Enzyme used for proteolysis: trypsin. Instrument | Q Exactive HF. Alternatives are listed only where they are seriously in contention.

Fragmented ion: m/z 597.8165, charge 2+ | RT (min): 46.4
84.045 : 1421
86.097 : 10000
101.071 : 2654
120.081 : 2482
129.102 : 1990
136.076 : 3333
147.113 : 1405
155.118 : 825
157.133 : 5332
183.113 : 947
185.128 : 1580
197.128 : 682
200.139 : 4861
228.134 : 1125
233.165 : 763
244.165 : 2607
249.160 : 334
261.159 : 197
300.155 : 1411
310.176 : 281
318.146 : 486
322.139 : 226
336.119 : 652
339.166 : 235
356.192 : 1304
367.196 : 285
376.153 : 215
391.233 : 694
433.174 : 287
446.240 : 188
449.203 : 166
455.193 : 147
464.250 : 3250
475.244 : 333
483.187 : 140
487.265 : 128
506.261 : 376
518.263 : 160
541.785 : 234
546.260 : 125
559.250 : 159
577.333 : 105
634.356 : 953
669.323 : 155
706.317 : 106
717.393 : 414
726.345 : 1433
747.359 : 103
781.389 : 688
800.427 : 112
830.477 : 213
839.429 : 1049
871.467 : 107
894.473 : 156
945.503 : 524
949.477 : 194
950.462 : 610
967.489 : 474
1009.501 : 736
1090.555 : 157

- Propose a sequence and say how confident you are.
  NLQIGYDFPK
P(correct): 0.90

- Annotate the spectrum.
  84.045 [immonium Q-NH3], 86.097 [immonium L/I], 101.071 [immonium Q], 120.081 [immonium F], 129.102 [y1-H2O], 136.076 [immonium Y], 147.113 [y1], 200.139 [a2], 228.134 [b2], 244.165 [y2], 336.119 [int GYD], 339.166 [b3-NH3], 356.192 [b3], 391.233 [y3], 449.203 [int IGYD], 475.244 [y8-H2O^2+], 483.187 [int GYDF], 506.261 [y4], 669.323 [y5], 726.345 [y6], 839.429 [y7], 949.477 [y8-H2O], 950.462 [y8-NH3], 967.489 [y8]

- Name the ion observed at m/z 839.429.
  m/z 839.429 is identified as y7, representing the last 7 residues (IGYDFPK), charge 1+.

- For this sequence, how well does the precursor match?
  With a calculated m/z of 597.8113, the error comes to +8.7 ppm.